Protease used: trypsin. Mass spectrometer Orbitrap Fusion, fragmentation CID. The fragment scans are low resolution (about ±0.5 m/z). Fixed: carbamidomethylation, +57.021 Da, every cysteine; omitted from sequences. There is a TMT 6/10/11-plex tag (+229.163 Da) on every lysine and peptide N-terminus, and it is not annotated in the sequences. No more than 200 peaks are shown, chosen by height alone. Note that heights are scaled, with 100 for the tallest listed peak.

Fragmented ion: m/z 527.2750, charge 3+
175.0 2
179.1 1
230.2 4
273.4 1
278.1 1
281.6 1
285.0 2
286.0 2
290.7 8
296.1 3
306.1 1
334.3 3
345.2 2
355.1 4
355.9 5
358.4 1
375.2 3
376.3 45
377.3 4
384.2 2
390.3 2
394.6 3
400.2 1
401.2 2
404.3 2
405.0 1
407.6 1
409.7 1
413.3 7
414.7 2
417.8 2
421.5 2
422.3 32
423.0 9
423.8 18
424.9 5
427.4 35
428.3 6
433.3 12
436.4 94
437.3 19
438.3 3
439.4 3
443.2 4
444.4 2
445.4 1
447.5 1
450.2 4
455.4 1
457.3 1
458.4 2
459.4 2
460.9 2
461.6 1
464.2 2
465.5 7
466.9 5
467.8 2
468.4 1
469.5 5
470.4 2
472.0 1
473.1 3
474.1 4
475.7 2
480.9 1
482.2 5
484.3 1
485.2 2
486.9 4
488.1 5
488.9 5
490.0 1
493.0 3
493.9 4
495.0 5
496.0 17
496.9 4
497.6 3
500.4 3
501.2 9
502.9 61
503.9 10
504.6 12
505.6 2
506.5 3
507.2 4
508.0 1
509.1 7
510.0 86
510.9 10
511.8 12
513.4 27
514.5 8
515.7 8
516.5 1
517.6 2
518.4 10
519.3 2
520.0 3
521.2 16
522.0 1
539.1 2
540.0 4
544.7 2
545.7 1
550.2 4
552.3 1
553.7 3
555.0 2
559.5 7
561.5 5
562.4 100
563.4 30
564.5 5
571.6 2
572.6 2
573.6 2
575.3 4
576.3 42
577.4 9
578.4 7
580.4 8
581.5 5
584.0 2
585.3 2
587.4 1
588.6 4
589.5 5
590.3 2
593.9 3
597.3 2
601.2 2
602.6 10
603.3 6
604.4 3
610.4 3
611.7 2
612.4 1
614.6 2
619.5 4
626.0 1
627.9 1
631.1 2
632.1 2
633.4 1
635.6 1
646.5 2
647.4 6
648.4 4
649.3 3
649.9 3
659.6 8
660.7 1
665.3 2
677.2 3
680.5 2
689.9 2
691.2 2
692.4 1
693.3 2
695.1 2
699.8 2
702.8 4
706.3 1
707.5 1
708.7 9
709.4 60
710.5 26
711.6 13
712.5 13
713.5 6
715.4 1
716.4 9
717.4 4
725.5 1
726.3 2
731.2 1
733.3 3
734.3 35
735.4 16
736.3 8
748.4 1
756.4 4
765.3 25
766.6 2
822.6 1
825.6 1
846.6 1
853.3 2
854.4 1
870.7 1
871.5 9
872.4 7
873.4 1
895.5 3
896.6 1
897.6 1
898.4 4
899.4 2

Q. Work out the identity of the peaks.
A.
mz,ion
376.3,y1
562.4,y2
709.4,y3
423.8,y4++
502.9,y6++
576.3,b3
647.4,b4
734.3,b5
871.5,b6
436.4,b6++
510.0,b7++
716.4,b5-H2O
427.4,b6-H2O++
433.3,a2
377.3,y1 isotope
563.4,y2 isotope
577.4,b3 isotope
710.5,y3 isotope
717.4,b5-H2O isotope
735.4,b5 isotope

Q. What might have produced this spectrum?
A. CADASHFWK [0.99]

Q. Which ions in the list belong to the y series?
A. y1, y2, y3, y4 and y6.

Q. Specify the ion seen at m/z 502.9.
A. m/z 502.9 is assigned as y6++, that is, the last 6 residues (ASHFWK), charge 2+.

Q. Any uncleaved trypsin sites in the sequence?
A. No.

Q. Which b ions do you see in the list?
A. b3, b4, b5, b6 and b7.